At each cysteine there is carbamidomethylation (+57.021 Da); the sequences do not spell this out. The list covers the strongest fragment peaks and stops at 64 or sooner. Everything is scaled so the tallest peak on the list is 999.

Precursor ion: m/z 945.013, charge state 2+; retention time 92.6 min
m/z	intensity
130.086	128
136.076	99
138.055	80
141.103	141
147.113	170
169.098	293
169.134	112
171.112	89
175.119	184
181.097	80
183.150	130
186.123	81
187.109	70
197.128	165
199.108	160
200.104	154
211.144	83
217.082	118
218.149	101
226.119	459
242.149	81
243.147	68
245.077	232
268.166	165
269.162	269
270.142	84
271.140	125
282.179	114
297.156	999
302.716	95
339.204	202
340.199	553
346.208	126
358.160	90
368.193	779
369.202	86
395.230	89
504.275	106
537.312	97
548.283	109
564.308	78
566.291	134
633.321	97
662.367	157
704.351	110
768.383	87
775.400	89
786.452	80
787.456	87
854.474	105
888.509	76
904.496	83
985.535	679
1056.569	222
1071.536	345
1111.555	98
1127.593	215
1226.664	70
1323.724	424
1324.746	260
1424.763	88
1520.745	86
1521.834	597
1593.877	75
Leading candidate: PAGAAPTPVAAPIAAESAGAAK
Match confidence: 99%
Close rivals: n/a
Formula: C83H137N23O27
Calculated monoisotopic mass: 1888.0054 Da
Explained intensity: 78%
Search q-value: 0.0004
Protein match: Zinc finger CCCH domain-containing protein 14 (sut-2, Q95XU6)
Species: Caenorhabditis elegans
Peak annotations: y(1) 147.113; y(2) 218.149; y(4) 346.208; y(6) 504.275; y(7) 633.321; y(8) 704.351; y(9) 775.400; y(11) 985.535; y(12) 1056.569; y(13) 1127.593; y(13)++ 564.308; y(14) 1226.664; y(15) 1323.724; y(15)++ 662.367; y(16) 1424.763; y(17) 1521.834; b(2) 169.098; b(3) 226.119; b(4) 297.156; b(5) 368.193; b(7) 566.291; b(11) 904.496; y(1)-NH3 130.086; b(7)-H2O 548.283; a(2) 141.103; a(4) 269.162; a(5) 340.199; PV-CO internal 169.134; VA internal 171.112; PT-H2O internal 181.097; PI-CO internal 183.150; PV internal 197.128; PT internal 199.108; AGA internal 200.104; PI internal 211.144; ES internal 217.082; VAA internal 242.149; PVA internal 268.166; AGAA internal 271.140; API internal 282.179; PVAA internal 339.204; PTPV internal 395.230

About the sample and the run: The study covers Caenorhabditis elegans and Homo sapiens. The study examines how metazoan cells clear proteins made by stop codon readthrough into the 3′UTR, involving the BAG6 chaperone complex and the ribosome collision sensor GCN1. Proteomics covers affinity pull-downs (GFP-Trap interactome and mRNA pull-down of a YFP reporter) from C. elegans and samples from human HEK293 cells. The proteins underwent trypsin digestion. Measured on Q Exactive HF (HCD).